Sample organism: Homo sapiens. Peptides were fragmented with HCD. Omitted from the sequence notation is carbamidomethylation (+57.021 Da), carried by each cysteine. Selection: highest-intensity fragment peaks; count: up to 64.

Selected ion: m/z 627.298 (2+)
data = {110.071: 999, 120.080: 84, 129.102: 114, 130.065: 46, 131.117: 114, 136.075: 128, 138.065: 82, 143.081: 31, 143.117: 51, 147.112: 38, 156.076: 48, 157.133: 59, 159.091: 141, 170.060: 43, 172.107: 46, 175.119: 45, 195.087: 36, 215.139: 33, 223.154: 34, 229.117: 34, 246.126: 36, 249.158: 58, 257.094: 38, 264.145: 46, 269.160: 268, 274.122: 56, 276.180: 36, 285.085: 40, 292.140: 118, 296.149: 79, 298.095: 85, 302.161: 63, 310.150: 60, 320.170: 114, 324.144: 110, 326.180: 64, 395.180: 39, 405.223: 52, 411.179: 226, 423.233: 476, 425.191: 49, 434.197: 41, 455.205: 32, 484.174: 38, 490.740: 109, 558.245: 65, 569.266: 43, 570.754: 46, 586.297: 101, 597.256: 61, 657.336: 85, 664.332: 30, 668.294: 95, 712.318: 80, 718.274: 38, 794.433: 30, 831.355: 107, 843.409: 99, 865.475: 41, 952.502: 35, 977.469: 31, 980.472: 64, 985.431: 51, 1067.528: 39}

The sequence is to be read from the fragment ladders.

Taking the precursor at m/z 627.298 with its charge of 2+, we get a neutral mass of 1252.581 Da.

The y series is read from the C-terminus and starts from water plus a proton (19.018):
y2 269.160: +250.142 = a gap that may be H + L/I (this step gives no order)
y3 326.180: +57.020 = G
y4 423.233: +97.053 = P
y5 586.297: +163.064 = Y
y6 657.336: +71.039 = A
y7 843.409: +186.073 = W
y8 980.472: +137.063 = H
The last y ion falls 273.12 short of MH+, which corresponds to a gap that may be C(+57.02) + L/I, or S + W (this step gives no order)

Take a proton (1.007) as the start and read the b series from the N-terminus:
b2 274.122: +273.115 = a gap that may be C(+57.02) + L/I, or S + W (this step gives no order)
b3 411.179: +137.057 = H
b4 597.256: +186.077 = W
b5 668.294: +71.038 = A
b6 831.355: +163.061 = Y
b8 985.431: +154.076 = a gap that may be G + P (this step gives no order)
From the last b ion up to MH+ less water: 250.15 = a gap that may be H + L/I (this step gives no order)

Together the steps give [273.115]HWAYPG[250.142], with each open stretch written as its mass.

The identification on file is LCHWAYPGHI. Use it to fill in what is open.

- LC[Carbamidomethyl]: calculated 273.115, observed 273.115
- HI: calculated 250.143, observed 250.142
Calculated mass 1252.581 Da; observed 1252.581 Da.

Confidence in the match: firm
Peak identities:
- imm H, 110.071
- imm Y, 136.075
- imm W, 159.091
- internal GH, 195.087
- a2, 246.126
- y2, 269.160
- b2, 274.122
- internal PGH, 292.140
- internal HW-CO, 296.149
- internal CH, 298.095
- internal HW, 324.144
- y3, 326.180
- internal HWA, 395.180
- y4-H2O, 405.223
- b3, 411.179
- y4, 423.233
- internal YPGH, 455.205
- internal CHW, 484.174
- y8++, 490.740
- internal HWAY, 558.245
- a4, 569.266
- y9++, 570.754
- y5, 586.297
- b4, 597.256
- y6, 657.336
- b5, 668.294
- b6, 831.355
- y7, 843.409
- y8, 980.472
- b8, 985.431